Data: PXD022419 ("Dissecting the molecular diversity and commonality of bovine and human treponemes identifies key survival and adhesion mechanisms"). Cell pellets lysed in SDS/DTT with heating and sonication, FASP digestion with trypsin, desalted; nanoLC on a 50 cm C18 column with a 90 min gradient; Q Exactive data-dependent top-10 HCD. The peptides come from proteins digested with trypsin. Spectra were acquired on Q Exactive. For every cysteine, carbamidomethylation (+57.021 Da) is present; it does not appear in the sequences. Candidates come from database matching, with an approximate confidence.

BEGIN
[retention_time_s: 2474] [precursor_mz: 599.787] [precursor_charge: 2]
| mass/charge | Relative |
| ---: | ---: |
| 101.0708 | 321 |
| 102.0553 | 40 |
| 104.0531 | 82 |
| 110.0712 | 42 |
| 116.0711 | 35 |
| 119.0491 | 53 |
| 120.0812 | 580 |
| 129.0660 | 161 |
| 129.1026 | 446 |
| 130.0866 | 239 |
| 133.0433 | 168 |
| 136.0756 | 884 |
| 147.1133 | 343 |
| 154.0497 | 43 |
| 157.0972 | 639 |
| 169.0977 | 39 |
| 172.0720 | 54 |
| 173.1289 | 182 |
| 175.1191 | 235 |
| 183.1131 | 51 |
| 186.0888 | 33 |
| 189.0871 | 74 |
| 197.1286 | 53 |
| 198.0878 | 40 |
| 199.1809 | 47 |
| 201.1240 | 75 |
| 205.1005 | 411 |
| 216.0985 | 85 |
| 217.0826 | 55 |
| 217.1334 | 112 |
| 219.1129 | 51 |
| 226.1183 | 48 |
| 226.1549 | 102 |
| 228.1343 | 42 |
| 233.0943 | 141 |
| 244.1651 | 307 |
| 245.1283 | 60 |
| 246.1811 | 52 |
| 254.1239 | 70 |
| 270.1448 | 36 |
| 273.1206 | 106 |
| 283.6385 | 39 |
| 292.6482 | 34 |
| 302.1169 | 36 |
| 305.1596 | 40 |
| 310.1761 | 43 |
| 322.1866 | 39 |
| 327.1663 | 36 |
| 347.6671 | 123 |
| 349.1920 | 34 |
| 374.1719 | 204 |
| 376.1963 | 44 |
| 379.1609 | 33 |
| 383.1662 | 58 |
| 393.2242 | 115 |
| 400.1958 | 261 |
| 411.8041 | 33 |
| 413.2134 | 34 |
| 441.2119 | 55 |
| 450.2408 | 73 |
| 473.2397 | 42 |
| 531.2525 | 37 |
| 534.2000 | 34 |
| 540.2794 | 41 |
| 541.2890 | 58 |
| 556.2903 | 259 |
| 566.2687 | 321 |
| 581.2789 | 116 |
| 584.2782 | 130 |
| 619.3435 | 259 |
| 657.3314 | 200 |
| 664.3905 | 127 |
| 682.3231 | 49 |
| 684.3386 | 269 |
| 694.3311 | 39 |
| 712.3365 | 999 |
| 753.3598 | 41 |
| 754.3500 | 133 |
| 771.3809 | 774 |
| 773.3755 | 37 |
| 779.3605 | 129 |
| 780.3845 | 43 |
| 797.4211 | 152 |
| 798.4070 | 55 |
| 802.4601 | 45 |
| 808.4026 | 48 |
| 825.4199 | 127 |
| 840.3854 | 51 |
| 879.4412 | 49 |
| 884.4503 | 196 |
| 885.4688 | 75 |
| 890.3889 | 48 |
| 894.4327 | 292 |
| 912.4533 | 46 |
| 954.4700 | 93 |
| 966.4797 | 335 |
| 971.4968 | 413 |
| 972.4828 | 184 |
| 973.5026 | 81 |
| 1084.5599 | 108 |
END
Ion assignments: 147.11 (y1 +K) | 349.19 (y3 +AM) | 450.24 (y4 +T) | 581.28 (y5 +M) | 808.40 (y7 +NL) | 879.44 (y8 +A) | 966.48 (y9 +S) | 233.09 (b2 +TM) | 129.10 (y1-H2O) | 130.09 (y1-NH3) | 302.12 (b3-H2O) | 205.10 (a2) | 104.05 (M immonium)
Possible sequences:
1) TMSANLMTAMK, probability 0.90
Modified residues: none; Calculated mass: 1197.5556 Da; Backbone bonds with an ion: 7 of 10; Neutral mass: 1197.559 Da; Order not shown by the fragments: T1-M2, N5-L6, A9-M10
Likely co-fragmented peptide: NREPSQISINTYAFR (3+, m/z 599.31): 175.12 (y1) | 322.19 (y2) | 393.22 (y3) | 400.20 (b3) | 556.29 (y4) | 584.28 (b5) | 712.34 (b6) | 771.38 (y6) | 825.42 (b7) | 912.45 (b8) | 971.50 (y8)